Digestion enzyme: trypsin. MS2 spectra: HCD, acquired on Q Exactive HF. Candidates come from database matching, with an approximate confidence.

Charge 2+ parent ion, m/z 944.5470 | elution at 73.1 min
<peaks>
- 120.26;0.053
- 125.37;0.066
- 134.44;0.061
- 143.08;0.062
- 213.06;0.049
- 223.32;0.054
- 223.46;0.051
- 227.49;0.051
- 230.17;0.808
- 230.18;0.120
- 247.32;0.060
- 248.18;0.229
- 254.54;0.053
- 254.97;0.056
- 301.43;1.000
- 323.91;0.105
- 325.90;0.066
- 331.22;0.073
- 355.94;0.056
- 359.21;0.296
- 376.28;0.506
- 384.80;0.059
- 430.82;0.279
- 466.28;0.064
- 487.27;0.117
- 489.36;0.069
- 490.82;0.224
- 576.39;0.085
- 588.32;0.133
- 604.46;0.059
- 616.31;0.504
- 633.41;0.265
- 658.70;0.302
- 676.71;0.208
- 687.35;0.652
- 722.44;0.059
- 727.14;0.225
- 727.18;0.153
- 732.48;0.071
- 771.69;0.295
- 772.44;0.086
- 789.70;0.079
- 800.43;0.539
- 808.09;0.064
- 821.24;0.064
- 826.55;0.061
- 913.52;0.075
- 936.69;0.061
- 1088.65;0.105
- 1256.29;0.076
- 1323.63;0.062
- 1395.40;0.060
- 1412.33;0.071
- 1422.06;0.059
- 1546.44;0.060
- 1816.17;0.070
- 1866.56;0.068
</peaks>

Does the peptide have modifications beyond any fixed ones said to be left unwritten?
Yes, modified as follows: a TMT 6/10/11-plex tag on the N-terminus and a TMT 6/10/11-plex tag on K13.

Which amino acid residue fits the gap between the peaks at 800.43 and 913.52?
gap=113.09; residue=leucine or isoleucine (L/I); residue mass=113.08

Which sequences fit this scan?
[+229.1629]-EQEAIIENVGSLK[+229.1629], very strong

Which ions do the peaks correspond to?
ion	m/z
y(1)	376.28
y(2)	489.36
y(3)	576.39
y(4)	633.41
y(5)	732.48
y(8)	1088.65
b(1)	359.21
b(2)	487.27
b(3)	616.31
b(4)	687.35
b(5)	800.43
b(6)	913.52
a(1)	331.22
a(3)	588.32
a(5)	772.44
cleaved tag	230.17